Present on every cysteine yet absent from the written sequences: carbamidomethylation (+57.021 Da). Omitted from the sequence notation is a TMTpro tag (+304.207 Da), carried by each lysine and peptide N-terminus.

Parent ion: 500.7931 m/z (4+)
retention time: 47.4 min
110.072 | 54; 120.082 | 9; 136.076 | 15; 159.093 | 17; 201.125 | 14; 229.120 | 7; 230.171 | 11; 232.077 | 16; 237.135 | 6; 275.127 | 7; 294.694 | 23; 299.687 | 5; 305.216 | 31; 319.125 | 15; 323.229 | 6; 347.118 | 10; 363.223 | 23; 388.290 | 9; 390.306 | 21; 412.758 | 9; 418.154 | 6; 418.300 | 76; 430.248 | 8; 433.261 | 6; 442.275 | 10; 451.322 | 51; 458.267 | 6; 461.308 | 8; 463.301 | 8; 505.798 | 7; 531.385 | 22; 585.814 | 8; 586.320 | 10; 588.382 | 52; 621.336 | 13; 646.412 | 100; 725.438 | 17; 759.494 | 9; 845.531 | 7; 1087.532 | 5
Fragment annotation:
y1 +K 451.322
y2 +H 588.382
y2^2+ 294.694
y3 +H 725.438
y3^2+ 363.223
y4^2+ +V 412.758
y5^2+ +W 505.798
y6^2+ +C 585.814
y7^2+ +A 621.336
b1 +I 418.300
b2 +L 531.385
b3 +D 646.412
b4 +I 759.494
a1 390.306
internal LD-CO 201.125
internal LD 229.120
internal AC 232.077
internal VH 237.135
internal HH 275.127
internal CW-CO 319.125
internal CW 347.118
internal ACW 418.154
imm(H) 110.072
imm(W) 159.093
whole tag 305.216
y6^2+ iso1 586.320
Candidate: ILDIACWVHHK 0.99
Mods: only the fixed ones
Theoretical neutral mass: 1999.1323 Da
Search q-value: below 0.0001
Protein match: Cathepsin D (Ctsd, P18242)
Position in protein: 112-122
Taxon: Mus musculus
Observed mass: 1999.143 Da
Order not fixed by the main ion series: none

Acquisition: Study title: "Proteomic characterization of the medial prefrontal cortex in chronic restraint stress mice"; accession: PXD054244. In terms of species, the sample is from Mus musculus. Digestion enzyme: trypsin. Measurements were performed with Orbitrap Fusion Lumos as the instrument.